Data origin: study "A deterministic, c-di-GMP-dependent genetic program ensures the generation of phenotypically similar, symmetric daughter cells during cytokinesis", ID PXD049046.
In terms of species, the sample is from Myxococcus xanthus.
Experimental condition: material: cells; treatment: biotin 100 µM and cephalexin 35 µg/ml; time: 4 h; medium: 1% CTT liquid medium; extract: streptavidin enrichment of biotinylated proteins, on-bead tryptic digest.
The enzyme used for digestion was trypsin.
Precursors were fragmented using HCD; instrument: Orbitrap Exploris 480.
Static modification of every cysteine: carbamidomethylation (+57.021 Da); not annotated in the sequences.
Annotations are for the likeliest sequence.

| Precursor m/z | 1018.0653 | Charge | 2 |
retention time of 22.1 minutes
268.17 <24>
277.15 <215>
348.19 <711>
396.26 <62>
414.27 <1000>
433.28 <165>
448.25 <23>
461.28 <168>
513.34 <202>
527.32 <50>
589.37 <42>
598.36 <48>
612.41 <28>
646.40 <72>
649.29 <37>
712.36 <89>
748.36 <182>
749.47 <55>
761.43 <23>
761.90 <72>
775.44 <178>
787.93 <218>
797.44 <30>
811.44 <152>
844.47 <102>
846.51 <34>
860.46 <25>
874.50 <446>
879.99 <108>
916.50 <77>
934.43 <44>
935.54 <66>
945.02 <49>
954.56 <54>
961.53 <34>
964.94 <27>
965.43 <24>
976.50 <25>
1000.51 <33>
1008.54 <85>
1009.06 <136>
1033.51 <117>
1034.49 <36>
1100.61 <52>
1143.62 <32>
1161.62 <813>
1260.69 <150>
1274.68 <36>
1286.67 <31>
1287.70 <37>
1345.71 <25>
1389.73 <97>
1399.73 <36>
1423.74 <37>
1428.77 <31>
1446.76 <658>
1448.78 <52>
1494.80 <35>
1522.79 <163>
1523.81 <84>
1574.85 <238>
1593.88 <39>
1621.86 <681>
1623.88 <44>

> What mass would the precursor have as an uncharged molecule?
In daltons, 2034.116, from (m/z − 1.00728) × 2.

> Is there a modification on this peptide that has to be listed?
Nope.

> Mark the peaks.
int PLG 268.17
b2 277.15
b3 348.19
y4-H2O 396.26
y4 414.27
a4 433.28
b4 461.28
y5 513.34
b5 589.37
y6 612.41
b6 646.40
int PEGEHV 649.29
b13^2+ 712.36
y7 749.47
b14^2+ 761.90
b7 775.44
y15^2+ 787.93
b15^2+ 811.44
y16^2+ 844.47
a8 846.51
b8 874.50
y17^2+ 879.99
b17^2+ 916.50
y9 935.54
b18^2+ 945.02
y18^2+ 961.53
precursor-H2O^2+ 1009.06
b10 1100.61
y11-H2O 1143.62
y11 1161.62
y12 1260.69
b12 1286.67
y13 1389.73
b13 1423.74
y14-H2O 1428.77
y14 1446.76
a14 1494.80
b14 1522.79
y15 1574.85
b15 1621.86

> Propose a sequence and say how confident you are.
1. LYAIKGEVPEGEHVVPLGK - 0.99